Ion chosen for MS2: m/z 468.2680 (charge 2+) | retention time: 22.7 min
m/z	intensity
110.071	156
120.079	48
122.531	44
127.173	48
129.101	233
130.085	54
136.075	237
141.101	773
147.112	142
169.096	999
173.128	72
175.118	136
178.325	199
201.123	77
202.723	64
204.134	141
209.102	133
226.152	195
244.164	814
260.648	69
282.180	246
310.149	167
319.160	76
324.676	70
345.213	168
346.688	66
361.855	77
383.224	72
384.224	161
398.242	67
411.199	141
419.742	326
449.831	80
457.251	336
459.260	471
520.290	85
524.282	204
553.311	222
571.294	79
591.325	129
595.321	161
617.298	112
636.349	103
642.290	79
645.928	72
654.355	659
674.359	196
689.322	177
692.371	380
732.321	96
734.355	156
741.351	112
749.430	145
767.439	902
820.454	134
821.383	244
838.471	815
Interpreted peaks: 169.096 (b2); 767.439 (y7); 838.471 (y8); 244.164 (y2); 141.101 (a2); 654.355 (y6); 459.260 (prec-H2O 2+); 692.371 (b7); 419.742 (y8 2+); 282.180 (b3); 129.101 (y1-H2O); 553.311 (y5); 674.359 (b7-H2O); 226.152 (y2-H2O); 345.213 (y3); 310.149 (int THA); 384.224 (y7 2+); 110.071 (H immonium); 749.430 (y7-H2O); 147.112 (y1); 411.199 (int THAT); 820.454 (y8-H2O); 209.102 (int HA); 591.325 (b6); 636.349 (y6-H2O); 520.290 (b5); 383.224 (b4); 260.648 (b5 2+); 398.242 (y4-H2O); 346.688 (b7 2+); 130.085 (y1-NH3)
Suggested sequence: PALTHATPK
Certainty: very high, 99%
Not ruled out: none
Matched intensity: 74%
Backbone bonds with an ion: 8 of 8
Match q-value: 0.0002
Peptide ends: one end was not made by the enzyme

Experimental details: The study covers Yarrowia lipolytica and Rhodotorula toruloides. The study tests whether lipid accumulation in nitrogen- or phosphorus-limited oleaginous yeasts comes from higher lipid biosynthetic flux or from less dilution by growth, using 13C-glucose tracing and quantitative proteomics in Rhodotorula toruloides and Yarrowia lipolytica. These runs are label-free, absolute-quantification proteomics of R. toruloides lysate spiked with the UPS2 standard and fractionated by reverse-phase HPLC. The sample: strain: IFO0880; material: cells; method: label-free data-dependent acquisition, Orbitrap Fusion Lumos. Digested with trypsin. Fragmentation method: HCD.